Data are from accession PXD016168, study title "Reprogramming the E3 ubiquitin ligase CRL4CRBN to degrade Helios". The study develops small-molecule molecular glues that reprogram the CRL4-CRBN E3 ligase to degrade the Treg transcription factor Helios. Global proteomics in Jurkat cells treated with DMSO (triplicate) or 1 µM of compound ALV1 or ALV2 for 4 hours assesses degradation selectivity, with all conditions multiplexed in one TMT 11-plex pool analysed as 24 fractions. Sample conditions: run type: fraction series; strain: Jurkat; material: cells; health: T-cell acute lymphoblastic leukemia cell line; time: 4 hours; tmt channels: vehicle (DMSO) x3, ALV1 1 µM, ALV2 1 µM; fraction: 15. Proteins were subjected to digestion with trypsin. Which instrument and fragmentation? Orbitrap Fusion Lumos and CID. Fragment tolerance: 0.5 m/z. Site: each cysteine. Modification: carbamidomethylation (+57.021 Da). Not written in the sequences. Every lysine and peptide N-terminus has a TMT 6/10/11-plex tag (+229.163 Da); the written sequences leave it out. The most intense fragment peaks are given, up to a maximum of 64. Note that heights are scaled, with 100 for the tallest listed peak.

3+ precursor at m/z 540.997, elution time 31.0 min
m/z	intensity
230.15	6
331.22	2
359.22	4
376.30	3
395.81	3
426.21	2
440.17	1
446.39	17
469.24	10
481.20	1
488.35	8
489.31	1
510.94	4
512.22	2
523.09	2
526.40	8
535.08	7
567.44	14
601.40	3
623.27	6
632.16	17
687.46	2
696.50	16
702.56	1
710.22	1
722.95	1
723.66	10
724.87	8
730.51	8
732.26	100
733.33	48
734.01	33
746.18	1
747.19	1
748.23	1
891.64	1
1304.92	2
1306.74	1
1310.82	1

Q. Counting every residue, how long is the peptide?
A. 8 residues.

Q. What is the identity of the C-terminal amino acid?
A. K (lysine).

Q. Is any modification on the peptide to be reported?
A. No.

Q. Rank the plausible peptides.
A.
1) EELETGKK - 99%

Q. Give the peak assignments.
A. b1 at 359.22, y1 at 376.30, y3++ at 395.81, y4++ at 446.39, b2 at 488.35, b2 isotope at 489.31, y5++ at 510.94, p-H2O+++ at 535.08, y6++ at 567.44, b3 at 601.40, y7++ at 632.16, b4 at 730.51, y4 at 891.64

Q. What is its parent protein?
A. Eukaryotic translation initiation factor 5B (EIF5B, O60841), residues 257 to 264.

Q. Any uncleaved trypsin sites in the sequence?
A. 1; cleavage was missed after K7.